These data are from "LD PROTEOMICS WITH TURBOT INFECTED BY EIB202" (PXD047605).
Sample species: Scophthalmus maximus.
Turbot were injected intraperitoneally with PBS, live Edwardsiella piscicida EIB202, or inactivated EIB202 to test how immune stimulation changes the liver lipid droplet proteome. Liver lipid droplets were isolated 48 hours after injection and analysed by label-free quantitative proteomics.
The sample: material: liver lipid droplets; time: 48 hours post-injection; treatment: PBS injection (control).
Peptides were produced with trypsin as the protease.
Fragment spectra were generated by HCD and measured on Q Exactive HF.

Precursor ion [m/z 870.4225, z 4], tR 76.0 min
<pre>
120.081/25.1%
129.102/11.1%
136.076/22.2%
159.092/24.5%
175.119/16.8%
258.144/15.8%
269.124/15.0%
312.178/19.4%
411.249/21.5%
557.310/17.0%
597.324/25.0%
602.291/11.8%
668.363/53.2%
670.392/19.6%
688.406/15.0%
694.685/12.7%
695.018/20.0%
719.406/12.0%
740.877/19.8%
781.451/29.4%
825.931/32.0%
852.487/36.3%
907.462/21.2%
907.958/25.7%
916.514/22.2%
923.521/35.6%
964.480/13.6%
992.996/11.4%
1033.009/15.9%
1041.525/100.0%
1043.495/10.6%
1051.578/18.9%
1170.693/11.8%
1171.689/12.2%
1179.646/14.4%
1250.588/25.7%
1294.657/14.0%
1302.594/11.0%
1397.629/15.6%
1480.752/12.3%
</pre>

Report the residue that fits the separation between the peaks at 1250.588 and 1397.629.
The observed gap, 147.041, agrees with the residue mass of methionine (M) with oxidation, 147.035.

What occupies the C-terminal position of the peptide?
Arginine, R.

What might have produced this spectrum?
{"VGTLGFLSTGDSDM[+15.9949]PGNYGLWDQQAAIAWVHR": "99%"}

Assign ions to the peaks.
  120.081 imm(F)
  129.102 a2
  136.076 imm(Y)
  159.092 imm(W)
  175.119 y1
  258.144 b3
  269.124 int. PGN
  312.178 y2
  411.249 y3
  557.310 b6-H2O
  597.324 y4
  602.291 int. PGNYGL
  668.363 y5
  670.392 b7-H2O
  688.406 b7
  694.685 y18+++
  695.018 y18+++ isotope
  740.877 y12++
  781.451 y6
  825.931 y14++
  852.487 y7
  907.462 y15++
  907.958 y15++ isotope
  923.521 y8
  964.480 y16++
  992.996 y17++
  1033.009 y18-NH3++
  1041.525 y18++
  1051.578 y9
  1179.646 y10
  1250.588 b13
  1294.657 y11
  1397.629 b14
  1480.752 y12

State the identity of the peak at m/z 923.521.
m/z 923.521 corresponds to y8, i.e. the last 8 residues (AAIAWVHR), charge 1+.

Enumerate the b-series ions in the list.
b3, b7, b13 and b14.

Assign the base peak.
That's y18++ at m/z 1041.525, in other words the last 18 residues (PGNYGLWDQQAAIAWVHR), charge 2+.

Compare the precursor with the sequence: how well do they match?
The error is +5.7 ppm, given a calculated m/z of 870.4176.